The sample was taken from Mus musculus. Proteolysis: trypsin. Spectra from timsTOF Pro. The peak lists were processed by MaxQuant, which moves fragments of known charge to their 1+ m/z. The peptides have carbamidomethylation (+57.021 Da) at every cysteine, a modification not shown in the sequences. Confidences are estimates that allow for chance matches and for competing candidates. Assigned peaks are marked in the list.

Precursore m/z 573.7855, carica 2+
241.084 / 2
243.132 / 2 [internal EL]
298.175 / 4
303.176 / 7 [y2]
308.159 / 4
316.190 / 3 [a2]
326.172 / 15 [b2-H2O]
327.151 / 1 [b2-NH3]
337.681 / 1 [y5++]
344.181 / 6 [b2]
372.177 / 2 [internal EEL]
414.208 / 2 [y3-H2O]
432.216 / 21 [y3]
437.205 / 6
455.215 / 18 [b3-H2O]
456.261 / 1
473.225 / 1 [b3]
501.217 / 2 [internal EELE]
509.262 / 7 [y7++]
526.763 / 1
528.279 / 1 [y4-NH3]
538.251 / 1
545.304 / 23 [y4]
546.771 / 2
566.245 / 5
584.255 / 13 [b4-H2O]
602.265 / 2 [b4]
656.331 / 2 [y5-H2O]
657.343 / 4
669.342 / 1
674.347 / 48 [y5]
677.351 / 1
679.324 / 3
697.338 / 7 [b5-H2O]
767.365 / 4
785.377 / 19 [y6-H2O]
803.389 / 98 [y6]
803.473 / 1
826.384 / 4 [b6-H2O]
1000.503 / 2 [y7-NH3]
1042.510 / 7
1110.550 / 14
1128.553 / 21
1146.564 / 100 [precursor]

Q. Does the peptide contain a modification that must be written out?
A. Yes. Present: hydroxyisobutyrylation on K2.

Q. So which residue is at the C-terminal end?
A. Arginine, i.e. R.

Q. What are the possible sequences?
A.
#1 EK(hib)EELEQR (prob. 90%)

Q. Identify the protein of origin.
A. Eukaryotic translation initiation factor 3 subunit A (Eif3a, P23116), residues 590 to 597.

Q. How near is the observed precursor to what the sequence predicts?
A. Taking 573.7855 as the calculated m/z, the error equals 0.0 ppm.